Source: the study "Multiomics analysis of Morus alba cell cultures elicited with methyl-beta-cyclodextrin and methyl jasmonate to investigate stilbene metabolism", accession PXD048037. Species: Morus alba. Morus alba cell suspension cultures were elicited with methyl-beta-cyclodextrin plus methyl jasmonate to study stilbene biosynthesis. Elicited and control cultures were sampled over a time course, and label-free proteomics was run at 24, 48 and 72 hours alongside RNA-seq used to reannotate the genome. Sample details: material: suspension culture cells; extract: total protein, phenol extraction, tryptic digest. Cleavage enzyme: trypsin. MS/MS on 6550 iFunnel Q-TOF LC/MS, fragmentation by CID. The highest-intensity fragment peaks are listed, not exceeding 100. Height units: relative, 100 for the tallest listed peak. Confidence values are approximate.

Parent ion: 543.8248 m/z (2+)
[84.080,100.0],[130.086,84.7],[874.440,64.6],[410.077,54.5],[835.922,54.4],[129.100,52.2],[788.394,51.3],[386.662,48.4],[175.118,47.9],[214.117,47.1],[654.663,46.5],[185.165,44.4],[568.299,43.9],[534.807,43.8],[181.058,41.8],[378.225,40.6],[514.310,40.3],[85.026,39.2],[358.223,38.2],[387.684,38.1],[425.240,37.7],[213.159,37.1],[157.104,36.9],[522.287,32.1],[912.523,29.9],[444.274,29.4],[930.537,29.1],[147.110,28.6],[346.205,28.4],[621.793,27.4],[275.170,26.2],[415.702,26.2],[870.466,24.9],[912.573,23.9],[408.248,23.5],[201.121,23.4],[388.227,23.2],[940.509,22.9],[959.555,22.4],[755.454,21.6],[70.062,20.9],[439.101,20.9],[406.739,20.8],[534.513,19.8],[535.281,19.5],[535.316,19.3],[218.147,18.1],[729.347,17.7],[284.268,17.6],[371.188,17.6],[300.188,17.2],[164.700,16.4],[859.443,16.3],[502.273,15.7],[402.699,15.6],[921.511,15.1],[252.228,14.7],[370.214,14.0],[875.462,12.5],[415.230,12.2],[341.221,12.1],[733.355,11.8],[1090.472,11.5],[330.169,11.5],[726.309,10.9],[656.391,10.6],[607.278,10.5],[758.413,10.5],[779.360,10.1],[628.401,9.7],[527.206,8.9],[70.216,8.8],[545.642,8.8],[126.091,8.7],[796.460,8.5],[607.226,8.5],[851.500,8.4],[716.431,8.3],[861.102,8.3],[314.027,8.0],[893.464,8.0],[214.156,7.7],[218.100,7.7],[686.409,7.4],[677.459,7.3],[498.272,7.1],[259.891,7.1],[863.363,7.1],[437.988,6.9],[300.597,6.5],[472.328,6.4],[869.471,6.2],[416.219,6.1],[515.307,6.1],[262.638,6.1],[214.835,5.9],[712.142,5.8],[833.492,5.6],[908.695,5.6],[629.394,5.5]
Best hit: RPFAAIVGGAK
Reliability: 0.99
Error: +0.4 ppm; Explained intensity: 23%; Backbone bonds with an ion: 8 of 10; Observed mass: 1085.635 Da; Residues whose order the peaks leave open: A4-I6
Peak annotations: [(70.062, "Imm-P"), (84.080, "Imm-K-NH3"), (130.086, "y1-NH3"), (147.110, "y1"), (201.121, "y2-NH3"), (218.147, "y2"), (275.170, "y3"), (378.225, "b7++"), (406.739, "b8++"), (534.807, "precursor-H2O++"), (535.316, "precursor-NH3++"), (656.391, "b6"), (686.409, "y8"), (755.454, "b7"), (833.492, "y9"), (851.500, "b9-H2O"), (930.537, "y10")]